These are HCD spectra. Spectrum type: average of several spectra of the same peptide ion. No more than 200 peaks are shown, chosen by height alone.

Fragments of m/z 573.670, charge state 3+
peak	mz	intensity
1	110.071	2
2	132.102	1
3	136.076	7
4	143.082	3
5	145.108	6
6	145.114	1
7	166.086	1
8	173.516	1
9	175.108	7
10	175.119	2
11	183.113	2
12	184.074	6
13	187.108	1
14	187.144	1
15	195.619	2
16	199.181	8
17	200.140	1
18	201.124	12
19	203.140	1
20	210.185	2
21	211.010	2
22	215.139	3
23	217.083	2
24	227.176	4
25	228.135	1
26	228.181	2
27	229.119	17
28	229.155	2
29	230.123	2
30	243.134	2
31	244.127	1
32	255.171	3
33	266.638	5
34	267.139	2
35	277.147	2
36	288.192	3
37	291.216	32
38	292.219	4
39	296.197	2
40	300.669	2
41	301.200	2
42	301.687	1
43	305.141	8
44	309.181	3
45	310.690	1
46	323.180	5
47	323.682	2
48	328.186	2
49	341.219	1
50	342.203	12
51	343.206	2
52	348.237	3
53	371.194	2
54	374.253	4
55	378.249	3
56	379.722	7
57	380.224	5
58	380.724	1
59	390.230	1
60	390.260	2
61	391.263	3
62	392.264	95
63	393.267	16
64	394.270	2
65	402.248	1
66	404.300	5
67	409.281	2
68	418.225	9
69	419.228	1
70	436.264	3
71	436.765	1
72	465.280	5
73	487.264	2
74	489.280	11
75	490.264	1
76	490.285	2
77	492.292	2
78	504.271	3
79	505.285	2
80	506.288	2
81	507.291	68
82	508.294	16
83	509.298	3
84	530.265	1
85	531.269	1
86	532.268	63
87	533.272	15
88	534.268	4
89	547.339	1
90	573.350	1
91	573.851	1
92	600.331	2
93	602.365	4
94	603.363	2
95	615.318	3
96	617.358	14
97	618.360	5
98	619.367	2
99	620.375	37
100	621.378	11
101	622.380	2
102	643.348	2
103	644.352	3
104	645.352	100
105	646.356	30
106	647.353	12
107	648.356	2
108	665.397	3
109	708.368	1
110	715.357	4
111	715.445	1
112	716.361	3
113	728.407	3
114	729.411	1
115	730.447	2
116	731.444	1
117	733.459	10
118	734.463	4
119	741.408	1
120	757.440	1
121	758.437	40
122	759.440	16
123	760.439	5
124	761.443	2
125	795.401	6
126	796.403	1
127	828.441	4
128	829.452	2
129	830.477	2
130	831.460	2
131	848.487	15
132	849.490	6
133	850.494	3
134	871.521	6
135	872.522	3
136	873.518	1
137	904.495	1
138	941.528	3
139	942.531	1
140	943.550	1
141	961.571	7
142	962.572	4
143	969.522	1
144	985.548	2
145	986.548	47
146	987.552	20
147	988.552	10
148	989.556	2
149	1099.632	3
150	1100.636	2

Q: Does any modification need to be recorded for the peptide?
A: Yes. To be listed: an iTRAQ 4-plex tag on the N-terminus, carbamidomethylation on C1 and an iTRAQ 4-plex tag on K12.

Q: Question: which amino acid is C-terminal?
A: Lysine [K].

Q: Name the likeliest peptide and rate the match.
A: (+144.10)-C(+57.02)INILLDLIDTK(+144.10)
Match probability: 99%
Also possible: none in contention

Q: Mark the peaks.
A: 145.108 = intact tag, 199.181 = int IL-CO, 200.140 = int IN-CO, 201.124 = int LD-CO, 217.083 = int DT, 227.176 = int IL, 228.135 = int IN, 229.119 = int LD, 230.123 = int LD isotope, 277.147 = a1, 291.216 = y1, 292.219 = y1 isotope, 301.687 = y4-H2O++, 305.141 = b1, 310.690 = y4++, 341.219 = int INI, 342.203 = int LLD, 343.206 = int LLD isotope, 374.253 = y2-H2O, 390.230 = a2, 392.264 = y2, 393.267 = y2 isotope, 394.270 = y2 2nd isotope, 418.225 = b2, 419.228 = b2 isotope, 489.280 = y3-H2O, 490.264 = y3-NH3, 490.285 = y3-H2O isotope, 504.271 = a3, 507.291 = y3, 508.294 = y3 isotope, 509.298 = y3 2nd isotope, 532.268 = b3, 533.272 = b3 isotope, 534.268 = b3 2nd isotope, 602.365 = y4-H2O, 603.363 = y4-H2O isotope, 617.358 = a4, 618.360 = a4 isotope, 619.367 = a4 2nd isotope, 620.375 = y4, 621.378 = y4 isotope, 622.380 = y4 2nd isotope, 645.352 = b4, 646.356 = b4 isotope, 647.353 = b4 2nd isotope, 648.356 = b4 3rd isotope, 715.445 = y5-H2O, 730.447 = a5, 731.444 = a5 isotope, 733.459 = y5, 734.463 = y5 isotope, 741.408 = b5-NH3, 758.437 = b5, 759.440 = b5 isotope, 760.439 = b5 2nd isotope, 761.443 = b5 3rd isotope, 830.477 = y6-H2O, 831.460 = y6-NH3, 848.487 = y6, 849.490 = y6 isotope, 850.494 = y6 2nd isotope, 871.521 = b6, 872.522 = b6 isotope, 873.518 = b6 2nd isotope, 961.571 = y7, 962.572 = y7 isotope, 969.522 = b7-NH3, 986.548 = b7, 987.552 = b7 isotope, 988.552 = b7 2nd isotope, 989.556 = b7 3rd isotope, 1099.632 = b8, 1100.636 = b8 isotope

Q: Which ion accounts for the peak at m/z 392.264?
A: The ion y2 gives the peak at m/z 392.264; it corresponds to the last 2 residues (TK), charge 1+.